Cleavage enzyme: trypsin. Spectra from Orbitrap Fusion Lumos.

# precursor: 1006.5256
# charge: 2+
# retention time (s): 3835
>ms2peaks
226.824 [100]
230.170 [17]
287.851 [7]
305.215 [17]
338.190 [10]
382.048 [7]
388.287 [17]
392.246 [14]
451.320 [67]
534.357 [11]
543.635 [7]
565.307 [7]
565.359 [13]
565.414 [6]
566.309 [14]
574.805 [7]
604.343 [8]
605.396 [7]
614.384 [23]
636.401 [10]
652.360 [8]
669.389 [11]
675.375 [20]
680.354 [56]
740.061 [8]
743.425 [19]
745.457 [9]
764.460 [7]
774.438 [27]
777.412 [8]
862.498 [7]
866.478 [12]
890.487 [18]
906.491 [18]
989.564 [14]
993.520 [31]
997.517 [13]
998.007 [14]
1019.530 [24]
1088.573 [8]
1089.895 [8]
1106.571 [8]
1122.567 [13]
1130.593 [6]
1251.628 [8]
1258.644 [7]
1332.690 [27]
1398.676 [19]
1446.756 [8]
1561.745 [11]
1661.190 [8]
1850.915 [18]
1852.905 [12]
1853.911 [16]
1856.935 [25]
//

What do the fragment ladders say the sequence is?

The precursor sits at m/z 1006.5256 with charge 2+, so the neutral mass is 2011.037 Da.

Beginning at water plus a proton (19.018), read the y ions from the C-terminus:
y1 451.320: +432.302 = K(+304.21)
y2 614.384: +163.064 = Y
y3 743.425: +129.041 = E
y4 906.491: +163.066 = Y
y5 993.520: +87.029 = S
y6 1122.567: +129.047 = E
y8 1332.690: +210.123 = a mass that would fit L/I + P
From the last y ion up to MH+: 679.35 = a gap, not read here

b ions read from the N-terminal end; the starting point is a proton (1.007):
b1 392.246: +391.239 = S with the terminal +304.21
b3 566.309: +174.063 = a mass that would fit A + C, or S + S
b4 680.354: +114.045 = N
b5 777.412: +97.058 = P
b6 890.487: +113.075 = L/I
b7 1019.530: +129.043 = E
b8 1106.571: +87.041 = S
b10 1398.676: +292.105 = a mass that would fit E + Y
b11 1561.745: +163.069 = Y
What remains between the final b ion and the whole peptide (MH+, less water)? 432.29 = K(+304.21)

What the steps support is [TMTpro]-S{174.063}NPLESYEYK[TMTpro]; they leave the rest open. L stands for leucine or isoleucine, which have the same mass.

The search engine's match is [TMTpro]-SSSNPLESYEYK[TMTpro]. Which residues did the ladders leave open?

The gap of 174.063 is SS, calculated 174.064.
Total: 2011.040 Da calculated, 2011.037 Da from the precursor.

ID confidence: 0.99
Annotation: y1 451.320, y2 614.384, y3 743.425, y4 906.491, y5 993.520, y6 1122.567, y8 1332.690, y9 1446.756, b1 392.246, b3 566.309, b4 680.354, b5 777.412, b6 890.487, b7 1019.530, b8 1106.571, b10 1398.676, b11 1561.745, b8-H2O 1088.573, b9-H2O 1251.628, a4 652.360, a6 862.498, precursor-H2O++ 997.517, precursor-NH3++ 998.007, whole tag 305.215